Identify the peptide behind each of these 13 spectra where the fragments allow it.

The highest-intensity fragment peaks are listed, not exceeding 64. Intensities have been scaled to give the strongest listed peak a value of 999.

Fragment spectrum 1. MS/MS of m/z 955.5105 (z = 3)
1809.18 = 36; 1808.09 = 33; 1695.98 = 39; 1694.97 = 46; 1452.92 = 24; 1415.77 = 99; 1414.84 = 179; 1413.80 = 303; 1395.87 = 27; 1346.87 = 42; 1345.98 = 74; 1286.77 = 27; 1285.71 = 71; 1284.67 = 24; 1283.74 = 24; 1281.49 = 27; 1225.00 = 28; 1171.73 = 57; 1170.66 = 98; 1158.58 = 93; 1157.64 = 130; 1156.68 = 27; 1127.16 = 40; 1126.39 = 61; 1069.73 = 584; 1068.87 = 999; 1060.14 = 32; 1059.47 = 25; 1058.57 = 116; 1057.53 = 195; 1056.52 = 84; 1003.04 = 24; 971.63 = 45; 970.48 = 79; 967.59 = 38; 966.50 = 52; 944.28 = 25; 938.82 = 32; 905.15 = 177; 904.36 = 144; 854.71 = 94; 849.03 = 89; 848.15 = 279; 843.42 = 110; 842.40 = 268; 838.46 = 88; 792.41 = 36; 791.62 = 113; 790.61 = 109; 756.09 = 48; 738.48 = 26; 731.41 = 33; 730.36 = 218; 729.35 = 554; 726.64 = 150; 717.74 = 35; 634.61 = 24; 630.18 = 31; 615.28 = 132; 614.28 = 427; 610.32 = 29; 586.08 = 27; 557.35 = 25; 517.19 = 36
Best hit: (+43.01)-AAMEALVVEVTKQPAIISQLDPVNER
Estimated confidence: 65%
Other possibilities: n/a
Annotated peaks: y(5) 614.28, y(5) M+1 615.28, b(6) 630.18, y(13)++ 726.64, y(6) or b(7) 729.35, b(14)++ 756.09, y(14)++ 790.61, b(15)++ 791.62, y(7) 842.40, y(7) M+1 843.42, b(16)++ 848.15, y(15)++ 854.71, b(17)++ 904.36, y(16)++ 905.15, y(8) 970.48, y(8) M+1 971.63, b(19)-H2O++ 1003.04, b(10) 1056.52, y(9) 1057.53, y(9) M+1 1058.57, y(19)++ or b(20)++ 1068.87, b(21)++ 1126.39, b(11) 1157.64, b(11) M+1 1158.58, y(10) 1170.66, y(10) M+1 1171.73, b(24)++ 1281.49, y(11) 1283.74, b(12) 1285.71, b(12) M+1 1286.77, b(25)++ 1345.98, b(13) 1413.80, b(13) M+1 1414.84, b(16) 1694.97, b(16) M+1 1695.98, b(17) 1808.09, b(17) M+1 1809.18

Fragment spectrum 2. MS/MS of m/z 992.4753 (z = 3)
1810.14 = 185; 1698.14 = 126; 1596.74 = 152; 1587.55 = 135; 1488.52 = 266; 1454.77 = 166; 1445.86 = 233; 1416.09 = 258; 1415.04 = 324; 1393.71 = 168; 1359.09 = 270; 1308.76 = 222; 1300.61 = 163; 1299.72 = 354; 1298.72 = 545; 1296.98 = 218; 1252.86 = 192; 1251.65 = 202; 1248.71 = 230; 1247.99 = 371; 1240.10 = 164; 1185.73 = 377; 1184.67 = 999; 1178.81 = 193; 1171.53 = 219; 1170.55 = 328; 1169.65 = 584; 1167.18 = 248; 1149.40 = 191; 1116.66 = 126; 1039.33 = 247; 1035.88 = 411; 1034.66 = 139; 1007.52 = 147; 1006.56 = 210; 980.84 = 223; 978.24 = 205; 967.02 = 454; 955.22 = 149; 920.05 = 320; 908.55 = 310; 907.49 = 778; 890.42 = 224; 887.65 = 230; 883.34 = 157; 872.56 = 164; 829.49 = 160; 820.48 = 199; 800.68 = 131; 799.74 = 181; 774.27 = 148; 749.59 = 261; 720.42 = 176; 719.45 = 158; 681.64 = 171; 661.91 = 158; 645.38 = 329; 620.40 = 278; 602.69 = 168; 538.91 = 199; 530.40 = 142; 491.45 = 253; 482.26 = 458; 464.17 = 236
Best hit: (+43.01)-HSTIYPSPEELEAVQNMVSTVEC(+57.02)ALK
Estimated confidence: 85%
Other possibilities: n/a
Annotated peaks: b(4) 482.26, y(4) 491.45, y(5) 620.40, b(5) 645.38, y(6) 719.45, b(13)++ 749.59, y(7) 820.48, b(7) 829.49, y(16)-H2O++ 887.65, y(8)-NH3 890.42, y(8) 907.49, y(8) M+1 908.55, b(16)++ 920.05, y(9) 1006.56, y(9) M+1 1007.52, b(21)-H2O++ 1169.65, b(21)++ 1178.81, b(10) 1184.67, b(10) M+1 1185.73, y(22)++ 1247.99, y(11) 1251.65, b(24)++ 1359.09, b(25)++ 1415.04, b(14) 1596.74

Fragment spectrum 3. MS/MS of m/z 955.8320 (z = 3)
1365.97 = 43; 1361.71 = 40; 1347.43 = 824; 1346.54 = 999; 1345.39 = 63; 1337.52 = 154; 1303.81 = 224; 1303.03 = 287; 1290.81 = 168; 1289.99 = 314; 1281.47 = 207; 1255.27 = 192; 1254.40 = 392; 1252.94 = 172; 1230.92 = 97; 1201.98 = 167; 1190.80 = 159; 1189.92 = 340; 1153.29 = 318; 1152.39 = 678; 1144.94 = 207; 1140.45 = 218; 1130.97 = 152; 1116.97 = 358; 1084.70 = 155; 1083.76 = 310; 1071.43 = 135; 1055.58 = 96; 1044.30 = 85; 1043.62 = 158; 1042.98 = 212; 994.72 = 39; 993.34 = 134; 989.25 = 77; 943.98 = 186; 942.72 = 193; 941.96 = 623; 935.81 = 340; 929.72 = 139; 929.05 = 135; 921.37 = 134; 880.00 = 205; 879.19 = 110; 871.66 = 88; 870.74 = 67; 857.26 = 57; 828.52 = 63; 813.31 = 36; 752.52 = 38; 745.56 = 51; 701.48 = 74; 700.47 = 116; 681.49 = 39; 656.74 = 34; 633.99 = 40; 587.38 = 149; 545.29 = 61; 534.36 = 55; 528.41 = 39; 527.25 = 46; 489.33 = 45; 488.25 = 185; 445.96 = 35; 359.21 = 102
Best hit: TC(+57.02)TTVAFTQVNSEDKGALAK(+43.01)LVEAIR
Estimated confidence: 80%
Other possibilities: n/a
Annotated peaks: y(3) 359.21, y(4) 488.25, y(4) M+1 489.33, b(5)-H2O 545.29, y(5) 587.38, y(6) 700.47, y(7) 871.66, y(16)++ 879.19, b(9)-NH3 993.34, y(19)++ 1042.98, y(9) 1055.58, b(20)++ 1083.76, y(20)++ 1116.97, b(21)-H2O++ 1130.97, b(21)++ 1140.45, y(21)++ 1152.39, b(22)++ 1189.92, y(22)++ 1201.98, b(23)++ 1254.40, b(24)++ 1289.99, y(24)++ 1303.03, b(25)-H2O++ or b(25)-NH3++ 1337.52, b(25)++ 1346.54

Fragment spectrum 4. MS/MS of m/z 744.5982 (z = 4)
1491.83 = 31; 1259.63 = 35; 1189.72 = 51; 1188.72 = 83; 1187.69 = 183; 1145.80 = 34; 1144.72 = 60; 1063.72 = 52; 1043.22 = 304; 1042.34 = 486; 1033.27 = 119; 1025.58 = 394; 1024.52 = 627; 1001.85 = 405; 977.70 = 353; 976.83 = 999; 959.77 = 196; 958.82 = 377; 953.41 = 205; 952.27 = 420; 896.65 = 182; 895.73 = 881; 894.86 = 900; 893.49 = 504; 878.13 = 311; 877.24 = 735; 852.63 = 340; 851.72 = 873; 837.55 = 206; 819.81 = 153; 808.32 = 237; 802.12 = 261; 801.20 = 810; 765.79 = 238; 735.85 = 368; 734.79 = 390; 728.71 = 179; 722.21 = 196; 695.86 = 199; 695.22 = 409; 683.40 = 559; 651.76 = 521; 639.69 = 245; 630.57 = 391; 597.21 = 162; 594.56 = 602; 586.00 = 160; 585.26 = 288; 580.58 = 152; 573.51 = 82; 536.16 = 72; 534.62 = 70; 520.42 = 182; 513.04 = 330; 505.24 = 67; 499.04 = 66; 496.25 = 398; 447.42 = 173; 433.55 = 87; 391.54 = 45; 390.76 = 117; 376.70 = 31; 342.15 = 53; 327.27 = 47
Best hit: YKVEYPIMYSTDPEN(+0.98)GHIFNC(+57.02)IQR
Estimated confidence: 90%
Other possibilities: n/a
Annotated peaks: b(5)++ 342.15, b(6)++ 390.76, b(7)++ 447.42, y(12)+++ 496.25, b(8)++ 513.04, b(4) 520.42, y(13)+++ 534.62, b(9)++ 594.56, y(15)+++ 597.21, b(5) 683.40, y(17)+++ or y(11)++ 695.22, y(13)++ 801.20, y(20)+++ 819.81, y(6) 837.55, y(14)++ 851.72, b(7) 893.49, y(15)++ 894.86, y(16)++ 976.83, b(8) 1024.52, b(8) M+1 1025.58, y(17)++ 1042.34, y(9) 1144.72, y(9) M+1 1145.80, b(9) 1187.69, b(9) M+1 1188.72, y(10) 1259.63

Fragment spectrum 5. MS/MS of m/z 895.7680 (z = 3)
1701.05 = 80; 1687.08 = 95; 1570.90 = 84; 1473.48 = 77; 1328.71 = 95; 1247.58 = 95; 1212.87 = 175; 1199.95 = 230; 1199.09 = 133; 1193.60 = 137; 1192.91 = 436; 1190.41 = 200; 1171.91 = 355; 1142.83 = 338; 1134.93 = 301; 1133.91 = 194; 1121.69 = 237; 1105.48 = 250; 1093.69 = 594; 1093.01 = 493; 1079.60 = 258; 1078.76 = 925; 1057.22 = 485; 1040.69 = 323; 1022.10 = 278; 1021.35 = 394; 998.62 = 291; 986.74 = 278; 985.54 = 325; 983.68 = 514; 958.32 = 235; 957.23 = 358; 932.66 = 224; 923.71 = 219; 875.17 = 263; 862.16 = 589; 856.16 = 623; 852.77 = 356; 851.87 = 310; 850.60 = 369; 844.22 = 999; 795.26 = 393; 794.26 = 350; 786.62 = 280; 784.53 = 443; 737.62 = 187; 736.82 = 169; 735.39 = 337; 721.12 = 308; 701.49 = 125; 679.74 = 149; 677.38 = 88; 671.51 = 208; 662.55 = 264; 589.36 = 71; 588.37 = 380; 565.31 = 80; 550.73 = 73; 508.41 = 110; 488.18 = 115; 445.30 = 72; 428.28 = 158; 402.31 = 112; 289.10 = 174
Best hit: (+43.01)-ATGATQQDANASSLLDIYSFWLNR
Estimated confidence: 35%
Other possibilities: n/a
Annotated peaks: y(2) 289.10, y(3) 402.31, b(5) 445.30, y(4) 588.37, y(4) M+1 589.36, b(14)-H2O++ 671.51, b(7) 701.49, y(5) 735.39, b(15)++ 736.82, b(16)++ 794.26, b(18)-H2O++ 923.71, b(18)++ 932.66, y(7) 985.54, b(20)-H2O++ 1040.69, y(18)++ 1057.22, b(21)++ 1142.83, y(20)++ 1171.91, b(22)++ 1199.09, b(17) 1701.05

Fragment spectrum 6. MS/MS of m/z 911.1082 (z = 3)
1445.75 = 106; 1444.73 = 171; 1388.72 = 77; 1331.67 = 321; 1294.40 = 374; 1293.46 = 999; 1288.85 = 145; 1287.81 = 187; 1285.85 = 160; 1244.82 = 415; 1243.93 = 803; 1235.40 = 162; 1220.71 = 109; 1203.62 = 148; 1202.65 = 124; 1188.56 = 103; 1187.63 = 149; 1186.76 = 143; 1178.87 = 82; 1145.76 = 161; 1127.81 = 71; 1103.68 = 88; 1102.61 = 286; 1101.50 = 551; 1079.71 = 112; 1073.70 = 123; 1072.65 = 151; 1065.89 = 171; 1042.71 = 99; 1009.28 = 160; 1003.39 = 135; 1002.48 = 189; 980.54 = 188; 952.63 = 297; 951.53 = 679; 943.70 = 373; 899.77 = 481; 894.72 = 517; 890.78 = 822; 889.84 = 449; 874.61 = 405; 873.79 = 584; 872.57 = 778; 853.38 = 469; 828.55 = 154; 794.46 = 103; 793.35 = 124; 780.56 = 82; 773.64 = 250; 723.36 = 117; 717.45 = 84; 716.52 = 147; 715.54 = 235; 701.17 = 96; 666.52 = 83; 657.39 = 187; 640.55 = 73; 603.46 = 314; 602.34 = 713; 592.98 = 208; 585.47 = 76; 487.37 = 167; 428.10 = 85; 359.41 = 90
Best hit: (+43.01)-QEDKDDLDVTELTNEDLLDQLVK
Estimated confidence: 65%
Other possibilities: QEDK(+43.01)DDLDVTELTNEDLLDQLVK, 5%
The doubt is over which residue is modified.
Annotated peaks for the leading candidate: y(3) 359.41, y(4) 487.37, y(5)-NH3 585.47, y(5) 602.34, y(5) M+1 603.46, b(11)-H2O++ 657.39, b(11)++ 666.52, y(12)++ 701.17, y(6) 715.54, b(13)++ 773.64, y(7) 828.55, b(15)++ 894.72, y(8) 943.70, b(8) 1002.48, b(8) M+1 1003.39, b(17)++ 1009.28, b(18)++ 1065.89, y(9) 1072.65, y(9) M+1 1073.70, b(9) 1101.50, b(9) M+1 1102.61, y(10) 1186.76, b(10) 1202.65, b(21)++ 1243.93, y(11) 1287.81, y(11) M+1 1288.85, b(22)++ 1293.46, b(11) 1331.67, b(12) 1444.73, b(12) M+1 1445.75

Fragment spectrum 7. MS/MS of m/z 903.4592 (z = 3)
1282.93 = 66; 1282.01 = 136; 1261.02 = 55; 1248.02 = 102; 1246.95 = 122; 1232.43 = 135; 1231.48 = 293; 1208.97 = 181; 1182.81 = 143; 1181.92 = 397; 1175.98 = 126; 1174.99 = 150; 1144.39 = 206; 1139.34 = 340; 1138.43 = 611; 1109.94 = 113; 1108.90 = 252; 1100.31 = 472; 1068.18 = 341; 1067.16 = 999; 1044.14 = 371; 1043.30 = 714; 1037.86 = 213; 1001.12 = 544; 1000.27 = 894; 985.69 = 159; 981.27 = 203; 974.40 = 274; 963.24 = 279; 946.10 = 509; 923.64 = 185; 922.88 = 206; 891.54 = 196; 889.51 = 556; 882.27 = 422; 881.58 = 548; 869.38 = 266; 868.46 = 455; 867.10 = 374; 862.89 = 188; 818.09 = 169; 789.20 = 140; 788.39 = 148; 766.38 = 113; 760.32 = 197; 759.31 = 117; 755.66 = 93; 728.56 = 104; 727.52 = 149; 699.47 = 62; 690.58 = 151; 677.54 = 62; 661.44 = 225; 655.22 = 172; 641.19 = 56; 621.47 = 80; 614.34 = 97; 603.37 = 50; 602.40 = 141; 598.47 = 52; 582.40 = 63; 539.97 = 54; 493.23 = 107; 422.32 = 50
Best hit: (+43.01)-HELLQPFNVLYEKEGEFVAQFK
Estimated confidence: 60%
Other possibilities: HELLQPFNVLYEK(+43.01)EGEFVAQFK, 10%
The doubt is over which residue is modified.
Annotated peaks for the leading candidate: y(3) 422.32, y(4) 493.23, b(11)-H2O++ 690.58, b(11)++ 699.47, y(7) 868.46, y(7) M+1 869.38, y(16)++ 974.40, b(16)++ 985.69, b(18)++ 1108.90, b(21)++ 1282.01

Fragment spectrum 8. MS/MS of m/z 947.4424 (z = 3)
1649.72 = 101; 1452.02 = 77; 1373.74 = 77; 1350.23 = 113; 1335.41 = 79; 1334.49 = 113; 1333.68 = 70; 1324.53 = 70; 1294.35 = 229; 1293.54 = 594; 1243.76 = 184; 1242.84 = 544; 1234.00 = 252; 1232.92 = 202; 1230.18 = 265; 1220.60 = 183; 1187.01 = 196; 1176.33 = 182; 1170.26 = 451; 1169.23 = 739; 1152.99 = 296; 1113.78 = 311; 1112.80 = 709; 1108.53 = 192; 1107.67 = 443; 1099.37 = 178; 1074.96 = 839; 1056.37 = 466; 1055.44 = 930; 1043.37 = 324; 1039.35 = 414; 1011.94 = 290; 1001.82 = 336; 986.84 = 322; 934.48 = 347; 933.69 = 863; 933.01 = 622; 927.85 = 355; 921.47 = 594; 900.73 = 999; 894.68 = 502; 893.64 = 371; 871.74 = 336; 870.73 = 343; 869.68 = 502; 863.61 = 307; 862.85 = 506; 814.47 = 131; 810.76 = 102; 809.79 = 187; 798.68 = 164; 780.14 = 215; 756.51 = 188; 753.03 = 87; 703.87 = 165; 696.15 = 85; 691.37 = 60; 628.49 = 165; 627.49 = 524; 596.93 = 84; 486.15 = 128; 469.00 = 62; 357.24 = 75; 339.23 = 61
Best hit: (+43.01)-VLTFLDSHC(+57.02)EC(+57.02)NEHWLEPLLER
Estimated confidence: 80%
Other possibilities: n/a
Annotated peaks: b(3)-H2O 339.23, b(3) 357.24, y(9)++ 596.93, y(5) 627.49, y(5) M+1 628.49, y(6) 756.51, y(18)+++ 780.14, y(12)++ 798.68, y(13)++ or y(20)+++ 862.85, y(7) 869.68, y(7) M+1 870.73, b(14)++ 893.64, b(15)++ 986.84, y(15)++ 1011.94, b(16)++ 1043.37, y(16)++ or y(8) 1055.44, b(17)++ 1107.67, y(17)++ 1112.80, y(18)++ 1169.23, y(19)++ 1242.84, y(20)++ 1293.54, b(21)-H2O++ 1324.53, b(21)++ 1333.68

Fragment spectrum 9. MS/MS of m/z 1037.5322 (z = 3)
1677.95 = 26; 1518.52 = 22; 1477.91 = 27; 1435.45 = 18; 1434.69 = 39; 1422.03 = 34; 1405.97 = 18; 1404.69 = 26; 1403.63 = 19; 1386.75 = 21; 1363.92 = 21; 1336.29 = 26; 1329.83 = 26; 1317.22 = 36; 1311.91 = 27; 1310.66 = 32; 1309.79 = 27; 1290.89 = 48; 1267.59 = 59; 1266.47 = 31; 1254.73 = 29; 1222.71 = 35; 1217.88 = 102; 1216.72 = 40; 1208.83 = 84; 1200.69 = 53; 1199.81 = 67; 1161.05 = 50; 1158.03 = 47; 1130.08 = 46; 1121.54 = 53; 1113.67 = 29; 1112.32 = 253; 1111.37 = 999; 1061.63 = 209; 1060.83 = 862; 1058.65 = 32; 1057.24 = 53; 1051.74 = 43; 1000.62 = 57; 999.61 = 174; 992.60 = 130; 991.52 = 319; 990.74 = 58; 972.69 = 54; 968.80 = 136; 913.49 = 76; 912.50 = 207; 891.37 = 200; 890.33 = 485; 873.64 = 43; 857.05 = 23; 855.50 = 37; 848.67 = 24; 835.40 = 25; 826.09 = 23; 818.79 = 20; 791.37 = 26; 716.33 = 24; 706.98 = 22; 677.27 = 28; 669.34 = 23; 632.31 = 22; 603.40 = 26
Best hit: (+43.01)-LLDEYNVTPSPPGTVLTSALSPVIC(+57.02)GPNR
Estimated confidence: 20%
Other possibilities: (+43.01)-LLDEYNVTPSPPGTVLTSALSPVLC(+57.02)GPNR, 20%
Leucine and isoleucine cannot be told apart here.
Annotated peaks for the leading candidate: y(5) 603.40, b(5) 677.27, y(6) 716.33, b(6) 791.37, b(7) 890.33, b(7) M+1 891.37, y(8) 912.50, y(8) M+1 913.49, y(19)++ 968.80, b(8) 991.52, b(8) M+1 992.60, y(9) 999.61, y(9) M+1 1000.62, y(21)++ 1060.83, y(22)++ 1111.37, y(24)-H2O++ 1208.83, y(24)++ 1217.88, y(28)++ 1477.91

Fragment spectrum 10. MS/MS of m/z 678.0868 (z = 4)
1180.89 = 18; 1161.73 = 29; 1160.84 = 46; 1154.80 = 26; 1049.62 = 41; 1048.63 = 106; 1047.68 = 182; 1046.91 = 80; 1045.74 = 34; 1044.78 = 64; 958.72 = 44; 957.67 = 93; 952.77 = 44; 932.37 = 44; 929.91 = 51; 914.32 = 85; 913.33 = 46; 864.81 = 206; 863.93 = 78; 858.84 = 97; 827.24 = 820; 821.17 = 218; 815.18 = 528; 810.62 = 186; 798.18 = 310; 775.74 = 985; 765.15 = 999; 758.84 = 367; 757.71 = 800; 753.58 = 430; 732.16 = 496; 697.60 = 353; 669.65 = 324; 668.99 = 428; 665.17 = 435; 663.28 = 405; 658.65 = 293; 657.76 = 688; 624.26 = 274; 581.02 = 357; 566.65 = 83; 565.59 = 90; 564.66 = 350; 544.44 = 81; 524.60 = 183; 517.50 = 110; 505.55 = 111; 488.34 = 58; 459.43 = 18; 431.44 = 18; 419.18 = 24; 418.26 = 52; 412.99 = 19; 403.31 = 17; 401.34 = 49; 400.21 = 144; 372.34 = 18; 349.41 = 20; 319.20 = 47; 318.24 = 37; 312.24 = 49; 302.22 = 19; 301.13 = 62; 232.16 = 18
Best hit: (+43.01)-GMSVSDLADKLSTDDLNSLIAHAHR
Estimated confidence: 75%
Other possibilities: n/a
Annotated peaks: b(2) 232.16, b(3)-H2O 301.13, y(2) 312.24, b(3) 319.20, b(4)-H2O 400.21, b(4)-H2O M+1 401.34, b(4) 418.26, y(14)+++ 517.50, b(10)++ 524.60, b(11)++ 581.02, b(12)++ 624.26, y(19)+++ 697.60, y(13)++ or b(14)++ 732.16, y(21)+++ 765.15, y(14)++ 775.74, y(22)+++ 798.18, b(10) 1047.68, b(10) M+1 1048.63

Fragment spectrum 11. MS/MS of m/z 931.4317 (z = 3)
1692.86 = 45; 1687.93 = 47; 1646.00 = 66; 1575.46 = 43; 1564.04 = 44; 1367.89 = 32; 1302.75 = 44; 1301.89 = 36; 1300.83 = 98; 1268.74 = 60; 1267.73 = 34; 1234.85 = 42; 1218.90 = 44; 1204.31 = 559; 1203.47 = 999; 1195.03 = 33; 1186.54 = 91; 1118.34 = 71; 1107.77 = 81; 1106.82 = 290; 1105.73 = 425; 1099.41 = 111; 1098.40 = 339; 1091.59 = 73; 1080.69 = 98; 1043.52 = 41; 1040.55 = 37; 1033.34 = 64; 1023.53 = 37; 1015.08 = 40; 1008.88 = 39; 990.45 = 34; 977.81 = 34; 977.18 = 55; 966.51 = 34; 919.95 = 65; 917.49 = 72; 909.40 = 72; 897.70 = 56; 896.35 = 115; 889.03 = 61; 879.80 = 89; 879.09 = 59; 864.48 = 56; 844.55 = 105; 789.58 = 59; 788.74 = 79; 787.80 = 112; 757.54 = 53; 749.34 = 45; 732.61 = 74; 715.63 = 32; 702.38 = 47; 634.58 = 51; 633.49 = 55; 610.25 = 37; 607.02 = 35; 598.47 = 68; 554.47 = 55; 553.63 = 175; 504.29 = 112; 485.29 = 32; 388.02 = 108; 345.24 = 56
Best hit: (+43.01)-SQEPLPDDDEEFELPEFVEPFLK
Estimated confidence: 85%
Other possibilities: n/a
Annotated peaks: b(3) 388.02, b(4) 485.29, y(4) 504.29, y(9)++ 553.63, b(5) 598.47, y(5) 633.49, y(6)-NH3 715.63, y(6) 732.61, b(13)++ 787.80, b(14)++ 844.55, y(7) 879.80, b(9)-NH3 1023.53, b(9) 1040.55, b(18)++ 1080.69, y(18)++ 1098.40, y(9) 1105.73, y(9) M+1 1106.82, y(20)++ 1203.47, y(10) 1218.90, b(14) 1687.93

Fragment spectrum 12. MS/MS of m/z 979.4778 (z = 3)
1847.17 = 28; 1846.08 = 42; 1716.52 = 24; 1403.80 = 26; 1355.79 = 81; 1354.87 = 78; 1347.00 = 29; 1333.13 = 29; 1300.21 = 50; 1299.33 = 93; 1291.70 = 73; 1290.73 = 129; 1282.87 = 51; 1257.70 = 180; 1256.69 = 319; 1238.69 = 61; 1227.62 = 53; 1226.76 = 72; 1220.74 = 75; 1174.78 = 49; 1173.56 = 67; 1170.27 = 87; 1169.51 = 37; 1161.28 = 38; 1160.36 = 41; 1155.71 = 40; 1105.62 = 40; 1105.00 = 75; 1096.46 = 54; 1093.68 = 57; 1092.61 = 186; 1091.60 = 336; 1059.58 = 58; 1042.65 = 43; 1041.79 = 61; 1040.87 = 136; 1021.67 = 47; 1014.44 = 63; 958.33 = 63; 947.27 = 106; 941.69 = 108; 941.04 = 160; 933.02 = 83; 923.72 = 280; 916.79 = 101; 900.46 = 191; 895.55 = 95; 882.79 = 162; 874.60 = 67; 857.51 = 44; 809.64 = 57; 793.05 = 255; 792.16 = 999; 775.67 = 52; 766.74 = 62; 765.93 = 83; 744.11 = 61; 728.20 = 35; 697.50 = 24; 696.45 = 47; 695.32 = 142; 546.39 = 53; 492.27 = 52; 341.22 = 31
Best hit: NLEELEEKSTT(+79.97)PPPAEPVSLPQEPPK
Estimated confidence: 90%
Other possibilities: n/a
Annotated peaks: y(3) 341.22, y(10)++ 546.39, y(6) or y(13)++ 695.32, b(6) 728.20, b(13)-H2O++ 765.93, y(15)++ 792.16, b(7) 857.51, b(16)-H3PO4++ 874.60, y(16)++ 882.79, y(8) 895.55, b(16)++ 923.72, y(17)++ 933.02, y(25)+++ 941.69, prec-H3PO4+++ 947.27, b(18)++ 1021.67, y(19)++ 1040.87, y(10) 1091.60, y(10) M+1 1092.61, y(20)++ 1105.00, b(10)-H2O 1155.71, b(21)++ 1170.27, b(10) 1173.56, y(11) 1220.74, b(11)-H3PO4 1256.69, b(11)-H3PO4 M+1 1257.70, y(23)++ 1290.73

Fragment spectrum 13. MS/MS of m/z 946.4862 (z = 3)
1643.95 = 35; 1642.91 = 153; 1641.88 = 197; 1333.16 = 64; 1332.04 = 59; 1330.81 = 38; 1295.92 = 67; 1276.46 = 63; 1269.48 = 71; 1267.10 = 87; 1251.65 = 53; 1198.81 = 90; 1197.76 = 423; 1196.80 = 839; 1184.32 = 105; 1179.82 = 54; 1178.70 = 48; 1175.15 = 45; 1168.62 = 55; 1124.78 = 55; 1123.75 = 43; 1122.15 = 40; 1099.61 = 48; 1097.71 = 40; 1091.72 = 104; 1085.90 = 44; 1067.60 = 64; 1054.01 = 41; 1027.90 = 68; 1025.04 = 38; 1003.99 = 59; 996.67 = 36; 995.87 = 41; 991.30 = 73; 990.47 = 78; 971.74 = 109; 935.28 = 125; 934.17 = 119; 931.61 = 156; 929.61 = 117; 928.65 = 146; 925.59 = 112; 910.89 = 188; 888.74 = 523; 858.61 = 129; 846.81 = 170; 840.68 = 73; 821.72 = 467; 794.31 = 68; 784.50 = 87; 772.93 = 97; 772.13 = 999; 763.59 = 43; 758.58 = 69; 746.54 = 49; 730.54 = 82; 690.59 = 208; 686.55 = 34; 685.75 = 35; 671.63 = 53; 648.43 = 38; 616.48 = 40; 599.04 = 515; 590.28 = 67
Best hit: (+43.01)-EQPEKEPELQQYVPQLQNNTILR
Estimated confidence: 80%
Other possibilities: n/a
Annotated peaks: y(10)++ 599.04, y(5) 616.48, y(11)++ 648.43, b(11)++ 690.59, y(6) 730.54, b(12)++ 772.13, b(6) 784.50, b(13)++ 821.72, y(21)+++ 846.81, y(7) 858.61, b(15)++ 934.17, y(8) 971.74, y(17)++ 1027.90, y(9) 1099.61, b(9) 1123.75, b(19)++ 1168.62, y(10)-H2O 1178.70, y(10)-NH3 1179.82, y(10) 1196.80, y(10) M+1 1197.76, b(10) 1251.65, y(21)++ 1269.48, y(11) 1295.92, b(13) 1641.88, b(13) M+1 1642.91

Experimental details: Species in the dataset: Homo sapiens and Mus musculus. The protease used was trypsin. Expect fragment mass errors of up to 0.5 m/z.